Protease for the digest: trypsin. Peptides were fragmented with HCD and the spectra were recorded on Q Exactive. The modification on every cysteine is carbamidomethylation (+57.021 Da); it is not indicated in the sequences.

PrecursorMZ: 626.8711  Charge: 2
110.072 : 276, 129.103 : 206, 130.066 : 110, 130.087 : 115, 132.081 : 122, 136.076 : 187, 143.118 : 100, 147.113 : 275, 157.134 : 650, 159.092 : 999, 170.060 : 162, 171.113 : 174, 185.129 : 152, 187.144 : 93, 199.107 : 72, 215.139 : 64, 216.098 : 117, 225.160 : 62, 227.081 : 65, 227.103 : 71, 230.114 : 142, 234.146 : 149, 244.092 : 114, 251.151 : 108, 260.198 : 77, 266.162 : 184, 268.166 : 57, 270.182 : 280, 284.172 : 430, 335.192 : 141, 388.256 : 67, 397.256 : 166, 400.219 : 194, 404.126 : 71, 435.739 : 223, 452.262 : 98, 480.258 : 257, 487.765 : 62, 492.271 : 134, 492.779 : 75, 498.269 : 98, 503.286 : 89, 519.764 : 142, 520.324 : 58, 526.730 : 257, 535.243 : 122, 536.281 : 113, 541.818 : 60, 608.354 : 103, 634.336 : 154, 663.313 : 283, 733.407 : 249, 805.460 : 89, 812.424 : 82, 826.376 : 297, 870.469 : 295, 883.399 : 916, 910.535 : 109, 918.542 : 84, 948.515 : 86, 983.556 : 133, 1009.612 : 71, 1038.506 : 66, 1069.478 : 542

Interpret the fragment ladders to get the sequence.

Precursor (2+) at m/z 626.8711: neutral mass 1251.728 Da.

y ladder from the C-terminus, baseline water + proton = 19.018:
y1 147.113: +128.095 = K
y2 234.146: +87.033 = S
y3 335.192: +101.046 = T
y? 634.336: +299.144 = a gap that may be L/I + W (this step gives no order)
y? 733.407: +99.071 = V
y? 870.469: +137.062 = H
y? 983.556: +113.087 = L/I
End of the y ladder to MH+: 269.18 = a gap that may be L/I + R (this step gives no order)

Take a proton (1.007) as the start and read the b series from the N-terminus:
b2 171.113: +170.106 = a gap that may be A + V, or G + L/I (this step gives no order)
b3 270.182: +99.069 = V
b5 520.324: +250.142 = a gap that may be H + L/I (this step gives no order)
b? 805.460: +285.136 = a gap that may be E + R, or V + W (this step gives no order)
b? 918.542: +113.082 = L/I
MH+ less water exceeds the last b ion by 316.18, corresponding to an unread stretch

Joining the ladders at b 805.460 and y 634.336: 186.05 = a gap that may be A + D, or E + G (this step gives no order)

Result: <170.106>VLHV<186.05>LTSK, incomplete where a mass is shown. Any L could be I.

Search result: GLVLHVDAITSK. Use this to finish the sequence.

Gap 170.106 -> GL (170.106)
Gap 186.05 -> DA (186.064)
Whole peptide: calculated 1251.719 Da, measured 1251.728.

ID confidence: highly likely, 90%
Ions assigned: 110.072 immonium H; 129.103 y(1)-H2O; 130.087 y(1)-NH3; 143.118 a(2); 147.113 y(1); 171.113 b(2); 234.146 y(2); 270.182 b(3); 335.192 y(3); 435.739 y(8)++; 520.324 b(5); 541.818 y(10)++; 634.336 y(6); 733.407 y(7); 805.460 b(8); 870.469 y(8); 918.542 b(9); 983.556 y(9)
Probably mixed in: AIWGYCDQLK [z=2] - 185.129 b(2); 260.198 y(2); 388.256 y(3); 503.286 y(4); 663.313 y(5); 826.376 y(6); 883.399 y(7); 1069.478 y(8)